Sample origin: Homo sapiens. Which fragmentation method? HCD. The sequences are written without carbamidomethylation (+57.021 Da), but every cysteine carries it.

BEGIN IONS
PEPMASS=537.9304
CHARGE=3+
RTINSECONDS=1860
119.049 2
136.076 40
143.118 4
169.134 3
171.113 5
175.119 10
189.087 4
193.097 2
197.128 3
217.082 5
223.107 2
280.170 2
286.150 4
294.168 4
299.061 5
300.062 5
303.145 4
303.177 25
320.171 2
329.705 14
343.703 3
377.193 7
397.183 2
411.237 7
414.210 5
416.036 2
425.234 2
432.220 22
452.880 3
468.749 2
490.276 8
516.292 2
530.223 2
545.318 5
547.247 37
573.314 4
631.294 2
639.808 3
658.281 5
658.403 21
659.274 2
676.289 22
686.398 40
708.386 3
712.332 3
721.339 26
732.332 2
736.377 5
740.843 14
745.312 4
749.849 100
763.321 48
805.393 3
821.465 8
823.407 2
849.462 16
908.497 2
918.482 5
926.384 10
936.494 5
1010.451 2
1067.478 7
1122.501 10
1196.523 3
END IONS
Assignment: LGYRPVYSEDEQR (0.99)
Modifications: none; Monoisotopic mass: 1610.7689 Da; Precursor error: +0.3 ppm; Bonds covered: 12 of 12; Protein match: Carbohydrate sulfotransferase 6 (CHST6, Q9GZX3); Organism: Homo sapiens; Neutral mass: 1610.769 Da; Stretches of unproven order: none
Peak assignments: y1 = 175.12, y2 = 303.18, y3 = 432.22, y4 = 547.25, y5 = 676.29, y6 = 763.32, y7 = 926.38, y9 = 1122.50, y10 2+ = 639.81, y11 2+ = 721.34, y12 2+ = 749.85, b2 = 171.11, b4 = 490.28, b5 2+ = 294.17, b6 = 686.40, b6 2+ = 343.70, b7 = 849.46, b7 2+ = 425.23, b8 = 936.49, b8 2+ = 468.75, y2-NH3 = 286.15, y3-H2O = 414.21, y4-NH3 = 530.22, y5-H2O = 658.28, y6-H2O = 745.31, y10-NH3 2+ = 631.29, y11-H2O 2+ = 712.33, y12-H2O 2+ = 740.84, b8-H2O = 918.48, a2 = 143.12, a6 = 658.40, a7 = 821.47, a8 = 908.50, internal PV-CO = 169.13, internal SE-CO = 189.09, internal PV = 197.13, internal SE = 217.08, internal YR = 320.17, internal GYR = 377.19, internal YRPV = 516.29, Y immonium = 136.08